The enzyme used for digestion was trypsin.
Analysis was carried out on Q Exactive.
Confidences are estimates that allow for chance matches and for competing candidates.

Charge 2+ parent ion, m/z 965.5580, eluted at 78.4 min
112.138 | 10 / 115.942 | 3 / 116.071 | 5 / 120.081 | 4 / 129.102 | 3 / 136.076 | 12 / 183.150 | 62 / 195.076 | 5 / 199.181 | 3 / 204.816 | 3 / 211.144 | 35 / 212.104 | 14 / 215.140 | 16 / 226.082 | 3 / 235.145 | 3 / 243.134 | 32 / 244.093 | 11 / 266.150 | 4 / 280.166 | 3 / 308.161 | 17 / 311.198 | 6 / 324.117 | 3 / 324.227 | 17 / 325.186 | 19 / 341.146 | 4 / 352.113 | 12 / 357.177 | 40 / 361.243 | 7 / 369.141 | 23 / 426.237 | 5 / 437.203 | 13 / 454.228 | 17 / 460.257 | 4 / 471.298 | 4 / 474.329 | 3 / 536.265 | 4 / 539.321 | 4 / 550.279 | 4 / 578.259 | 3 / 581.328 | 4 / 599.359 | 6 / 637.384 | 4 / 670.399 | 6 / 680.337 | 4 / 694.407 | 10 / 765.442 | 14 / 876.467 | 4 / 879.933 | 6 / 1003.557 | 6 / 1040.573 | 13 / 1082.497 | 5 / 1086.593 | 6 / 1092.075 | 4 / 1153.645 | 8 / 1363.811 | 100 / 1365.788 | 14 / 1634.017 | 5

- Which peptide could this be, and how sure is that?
  LENPIPILFQAGYLTLK
Posterior probability: 99%
Also possible: nothing close

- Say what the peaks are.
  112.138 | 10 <unassigned> / 115.942 | 3 <unassigned> / 116.071 | 5 <unassigned> / 120.081 | 4 <F immonium> / 129.102 | 3 <y1-H2O> / 136.076 | 12 <Y immonium> / 183.150 | 62 <internal PI-CO> / 195.076 | 5 <unassigned> / 199.181 | 3 <unassigned> / 204.816 | 3 <unassigned> / 211.144 | 35 <internal PI> / 212.104 | 14 <internal NP> / 215.140 | 16 <a2> / 226.082 | 3 <internal EN-H2O> / 235.145 | 3 <unassigned> / 243.134 | 32 <b2> / 244.093 | 11 <internal EN> / 266.150 | 4 <unassigned> / 280.166 | 3 <unassigned> / 308.161 | 17 <unassigned> / 311.198 | 6 <unassigned> / 324.117 | 3 <unassigned> / 324.227 | 17 <internal IPI> / 325.186 | 19 <internal NPI> / 341.146 | 4 <internal ENP> / 352.113 | 12 <unassigned> / 357.177 | 40 <b3> / 361.243 | 7 <y3> / 369.141 | 23 <unassigned> / 426.237 | 5 <unassigned> / 437.203 | 13 <b4-NH3> / 454.228 | 17 <b4> / 460.257 | 4 <internal LFQA> / 471.298 | 4 <internal PILF> / 474.329 | 3 <y4> / 536.265 | 4 <unassigned> / 539.321 | 4 <unassigned> / 550.279 | 4 <b5-NH3> / 578.259 | 3 <unassigned> / 581.328 | 4 <unassigned> / 599.359 | 6 <unassigned> / 637.384 | 4 <y5> / 670.399 | 6 <unassigned> / 680.337 | 4 <unassigned> / 694.407 | 10 <y6> / 765.442 | 14 <y7> / 876.467 | 4 <y8-NH3> / 879.933 | 6 <unassigned> / 1003.557 | 6 <unassigned> / 1040.573 | 13 <y9> / 1082.497 | 5 <unassigned> / 1086.593 | 6 <unassigned> / 1092.075 | 4 <unassigned> / 1153.645 | 8 <y10> / 1363.811 | 100 <y12> / 1365.788 | 14 <unassigned> / 1634.017 | 5 <unassigned>

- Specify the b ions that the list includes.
  b2, b3 and b4.

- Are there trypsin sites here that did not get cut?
  No, none.

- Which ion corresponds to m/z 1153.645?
  The ion observed at m/z 1153.645 is y10. It represents the last 10 residues (LFQAGYLTLK), charge 1+.